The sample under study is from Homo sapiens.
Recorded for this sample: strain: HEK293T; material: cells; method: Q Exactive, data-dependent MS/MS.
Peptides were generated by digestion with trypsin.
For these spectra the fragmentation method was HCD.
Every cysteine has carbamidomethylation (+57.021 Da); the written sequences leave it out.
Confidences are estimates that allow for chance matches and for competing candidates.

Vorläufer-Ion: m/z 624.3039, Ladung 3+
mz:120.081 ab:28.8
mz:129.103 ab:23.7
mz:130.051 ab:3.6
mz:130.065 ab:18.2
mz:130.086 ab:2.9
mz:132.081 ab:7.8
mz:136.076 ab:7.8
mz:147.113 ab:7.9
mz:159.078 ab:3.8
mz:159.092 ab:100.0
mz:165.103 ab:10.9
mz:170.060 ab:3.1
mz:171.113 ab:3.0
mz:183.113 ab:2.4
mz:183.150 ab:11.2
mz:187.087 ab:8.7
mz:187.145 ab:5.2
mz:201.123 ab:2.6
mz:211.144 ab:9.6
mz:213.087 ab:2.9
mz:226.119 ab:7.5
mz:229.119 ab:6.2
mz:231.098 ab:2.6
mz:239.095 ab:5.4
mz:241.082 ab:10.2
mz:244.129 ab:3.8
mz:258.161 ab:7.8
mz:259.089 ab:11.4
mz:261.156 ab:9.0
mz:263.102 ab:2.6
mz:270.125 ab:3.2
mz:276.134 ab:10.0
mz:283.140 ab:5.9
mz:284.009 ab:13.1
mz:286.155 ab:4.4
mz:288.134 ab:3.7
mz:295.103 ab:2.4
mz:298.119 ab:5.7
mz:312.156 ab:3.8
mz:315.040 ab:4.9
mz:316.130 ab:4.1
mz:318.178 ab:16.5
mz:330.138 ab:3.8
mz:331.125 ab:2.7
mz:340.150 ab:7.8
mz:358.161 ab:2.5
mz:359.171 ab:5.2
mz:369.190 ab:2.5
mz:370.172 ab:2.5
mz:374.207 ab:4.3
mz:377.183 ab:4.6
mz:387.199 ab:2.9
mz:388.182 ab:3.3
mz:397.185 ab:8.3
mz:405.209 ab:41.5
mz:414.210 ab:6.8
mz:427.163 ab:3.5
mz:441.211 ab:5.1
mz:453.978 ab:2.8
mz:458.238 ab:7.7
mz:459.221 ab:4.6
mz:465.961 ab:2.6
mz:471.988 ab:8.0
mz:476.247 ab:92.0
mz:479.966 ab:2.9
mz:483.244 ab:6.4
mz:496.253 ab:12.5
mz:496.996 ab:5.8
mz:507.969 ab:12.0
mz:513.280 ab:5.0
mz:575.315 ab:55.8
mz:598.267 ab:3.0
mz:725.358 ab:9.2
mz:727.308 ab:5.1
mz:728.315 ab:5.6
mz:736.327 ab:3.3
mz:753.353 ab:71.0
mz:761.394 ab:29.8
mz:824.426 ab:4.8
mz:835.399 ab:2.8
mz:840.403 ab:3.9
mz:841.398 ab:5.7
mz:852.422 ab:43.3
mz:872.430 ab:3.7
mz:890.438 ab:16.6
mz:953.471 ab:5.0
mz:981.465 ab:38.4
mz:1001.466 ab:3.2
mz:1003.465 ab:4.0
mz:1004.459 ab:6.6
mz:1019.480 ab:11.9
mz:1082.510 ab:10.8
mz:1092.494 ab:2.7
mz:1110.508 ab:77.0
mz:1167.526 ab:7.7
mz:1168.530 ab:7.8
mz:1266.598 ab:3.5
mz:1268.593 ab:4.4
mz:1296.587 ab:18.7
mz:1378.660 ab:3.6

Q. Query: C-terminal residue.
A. Lysine [K].

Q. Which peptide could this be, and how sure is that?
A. [Gln->pyro-Glu]-QEVRQEVEEWVASGNK [0.99]

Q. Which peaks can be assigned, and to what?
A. 129.103 [y1-H2O] | 130.086 [y1-NH3] | 147.113 [y1] | 159.078 [internal AS] | 159.092 [immonium W] | 171.113 [internal VA] | 201.123 [internal EV-CO] | 213.087 [a2] | 229.119 [internal EV] | 241.082 [b2] | 244.129 [y2-NH3] | 258.161 [internal WV-CO] | 261.156 [y2] | 286.155 [internal WV] | 288.134 [internal EW-CO] | 298.119 [internal EW-H2O] | 312.156 [a3] | 316.130 [internal EW] | 318.178 [y3] | 340.150 [b3] | 358.161 [internal EVE] | 377.183 [b6^2] | 387.199 [y4-H2O] | 388.182 [y4-NH3] | 405.209 [y4] | 414.210 [internal RQE] | 458.238 [y5-H2O] | 459.221 [y5-NH3] | 476.247 [y5] | 496.253 [b4] | 513.280 [internal EVRQ] | 575.315 [y6] | 725.358 [a6] | 736.327 [b6-NH3] | 753.353 [b6] | 761.394 [y7] | 824.426 [a7] | 835.399 [b7-NH3] | 852.422 [b7] | 872.430 [y8-H2O] | 890.438 [y8] | 953.471 [a8] | 981.465 [b8] | 1001.466 [y9-H2O] | 1019.480 [y9] | 1082.510 [a9] | 1092.494 [b9-H2O] | 1110.508 [b9] | 1268.593 [a10] | 1296.587 [b10]

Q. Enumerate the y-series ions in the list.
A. y1, y2, y3, y4, y5, y6, y7, y8 and y9.

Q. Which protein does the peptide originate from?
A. Bifunctional methylenetetrahydrofolate dehydrogenase/cyclohydrolase, mitochondrial (MTHFD2, P13995), residues 51 to 66.